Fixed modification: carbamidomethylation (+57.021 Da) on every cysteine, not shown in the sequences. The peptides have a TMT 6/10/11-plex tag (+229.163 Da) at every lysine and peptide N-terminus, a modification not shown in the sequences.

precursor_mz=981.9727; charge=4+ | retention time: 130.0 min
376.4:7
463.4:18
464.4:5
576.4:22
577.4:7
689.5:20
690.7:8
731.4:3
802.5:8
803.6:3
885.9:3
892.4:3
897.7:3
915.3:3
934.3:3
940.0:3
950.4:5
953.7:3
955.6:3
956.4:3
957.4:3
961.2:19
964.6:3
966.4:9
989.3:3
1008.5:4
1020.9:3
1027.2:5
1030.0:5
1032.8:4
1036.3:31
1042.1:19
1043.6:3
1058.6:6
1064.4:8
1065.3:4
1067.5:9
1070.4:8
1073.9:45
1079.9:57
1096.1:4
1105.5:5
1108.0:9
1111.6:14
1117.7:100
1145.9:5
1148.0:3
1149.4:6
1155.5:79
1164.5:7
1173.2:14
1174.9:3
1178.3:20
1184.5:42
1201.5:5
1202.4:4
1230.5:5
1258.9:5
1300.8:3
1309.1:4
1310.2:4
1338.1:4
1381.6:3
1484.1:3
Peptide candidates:
1. ECEHCDCLQGFQLTHSLGGGTGSGM[Oxidation]GTLLISK - very strong, 99%
Modified residues: oxidation on M25 | Molecular formula: C158[13C]8H268N44[15N]2O55S4 | Theoretical neutral mass: 3923.8680 Da | Precursor error: -1.6 ppm | Matched intensity: 28% | From protein: Tubulin beta-6 chain (TUBB6, Q9BUF5) | Precursor neutral mass: 3923.862 Da
Annotated peaks:
  376.4 y1
  463.4 y2
  464.4 y2 13C
  576.4 y3
  577.4 y3 13C
  689.5 y4
  690.7 y4 13C
  731.4 b9²⁺
  802.5 y5
  803.6 y5 13C
  1079.9 b28³⁺
  1173.2 b17²⁺
  1178.3 b31-H2O³⁺ or b31-NH3³⁺
  1201.5 b18²⁺
  1309.1 b21²⁺

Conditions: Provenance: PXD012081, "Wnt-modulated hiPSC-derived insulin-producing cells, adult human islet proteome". The sample was obtained from Homo sapiens. Conditions of this sample: run type: fraction series; material: hiPSC-derived pancreatic endocrine cells and adult pancreatic islets (mixed in TMT pool); extract: basic pH reversed-phase peptide fraction. Peptides were produced with trypsin as the protease. MS2 spectra: CID, acquired on Orbitrap Fusion. Fragment tolerance: 0.5 m/z.